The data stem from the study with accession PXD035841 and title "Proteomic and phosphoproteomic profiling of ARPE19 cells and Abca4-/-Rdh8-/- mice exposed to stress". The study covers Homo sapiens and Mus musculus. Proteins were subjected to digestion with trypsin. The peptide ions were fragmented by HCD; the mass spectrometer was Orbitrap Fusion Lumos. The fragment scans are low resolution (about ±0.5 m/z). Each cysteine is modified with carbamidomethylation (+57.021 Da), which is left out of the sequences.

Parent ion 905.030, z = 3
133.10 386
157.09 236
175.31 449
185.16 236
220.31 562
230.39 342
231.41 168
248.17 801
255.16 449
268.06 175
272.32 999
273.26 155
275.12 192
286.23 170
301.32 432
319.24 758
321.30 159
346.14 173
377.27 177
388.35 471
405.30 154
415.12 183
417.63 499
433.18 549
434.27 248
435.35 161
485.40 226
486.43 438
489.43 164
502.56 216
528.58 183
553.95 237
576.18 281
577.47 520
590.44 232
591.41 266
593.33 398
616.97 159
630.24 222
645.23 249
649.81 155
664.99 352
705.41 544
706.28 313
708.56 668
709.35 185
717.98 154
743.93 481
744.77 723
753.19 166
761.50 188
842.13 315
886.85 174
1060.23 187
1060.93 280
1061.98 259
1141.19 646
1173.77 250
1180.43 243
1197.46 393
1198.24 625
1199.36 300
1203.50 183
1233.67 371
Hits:
#1 CSANCCEDTQASMQQVHQCIER as its M+1 isotope	0.75
#2 CSANCCEDTQ[Deamidated]ASMQQVHQCIER	0.15
Deamidation and a 13C precursor both add about 1 Da.
From protein: Protein FAM136A (Fam136a, Q9CR98)
Residues: 35-56
Observed mass: 2712.068 Da (M+1 peak)
Fragment annotation, assuming the first: 175.31 (y1) | 417.63 (y3) | 577.47 (y4) | 705.41 (y5) | 664.99 (y10^2) | 708.56 (y11^2) | 743.93 (y12^2) | 1060.93 (y17^2) | 248.17 (b2) | 319.24 (b3) | 433.18 (b4) | 593.33 (b5) | 753.19 (b6) | 286.23 (y2-H2O) | 415.12 (b4-H2O) | 576.18 (b5-NH3) | 133.10 (a1) | 220.31 (a2) | 405.30 (a4) | 1197.46 (y19^2 or y9) | 706.28 (y5+i)